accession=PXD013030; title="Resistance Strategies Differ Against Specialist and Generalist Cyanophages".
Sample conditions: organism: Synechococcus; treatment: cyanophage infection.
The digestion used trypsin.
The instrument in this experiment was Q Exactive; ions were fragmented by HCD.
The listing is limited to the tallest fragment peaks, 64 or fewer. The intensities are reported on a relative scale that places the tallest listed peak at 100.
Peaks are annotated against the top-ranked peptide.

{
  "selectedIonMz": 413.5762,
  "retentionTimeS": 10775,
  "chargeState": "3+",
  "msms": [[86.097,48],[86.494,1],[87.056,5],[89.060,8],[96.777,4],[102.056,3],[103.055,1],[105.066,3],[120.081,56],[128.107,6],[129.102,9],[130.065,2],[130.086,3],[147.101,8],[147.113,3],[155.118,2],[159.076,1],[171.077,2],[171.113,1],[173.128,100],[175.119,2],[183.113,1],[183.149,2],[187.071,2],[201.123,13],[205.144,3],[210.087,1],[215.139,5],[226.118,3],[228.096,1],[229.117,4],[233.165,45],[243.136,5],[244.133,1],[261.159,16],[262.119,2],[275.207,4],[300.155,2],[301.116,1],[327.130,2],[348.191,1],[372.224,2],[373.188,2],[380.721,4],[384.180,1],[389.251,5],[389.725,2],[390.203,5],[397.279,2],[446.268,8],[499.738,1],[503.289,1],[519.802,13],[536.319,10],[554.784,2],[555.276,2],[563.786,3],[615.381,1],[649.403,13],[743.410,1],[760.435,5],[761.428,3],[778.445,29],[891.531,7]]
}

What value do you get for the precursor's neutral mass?
It is 1237.707 Da, since (m/z − 1.00728) × 3 gives that value.

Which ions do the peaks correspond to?
Imm-L/I = 86.097, Imm-N = 87.056, Imm-E = 102.056, Imm-F = 120.081, y1-H2O = 129.102, y1-NH3 = 130.086, y1 = 147.113, a2 = 173.128, b2-H2O = 183.113, b2 = 201.123, internal LE-CO = 215.139, internal IF-CO = 233.165, internal LE = 243.136, internal IF = 261.159, internal FN = 262.119, y2 = 275.207, b3 = 348.191, y3-NH3 = 372.224, y6-H2O 2+ = 380.721, y3 = 389.251, y6 2+ = 389.725, internal FLE = 390.203, y7 2+ = 446.268, internal IFLE = 503.289, y8 2+ = 519.802, y4 = 536.319, y5 = 649.403, y6-H2O = 760.435, y6 = 778.445, y7 = 891.531

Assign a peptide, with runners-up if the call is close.
SIFLELFNKK (confidence 99%)

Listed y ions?
y1, y2, y3, y4, y5, y6, y7 and y8.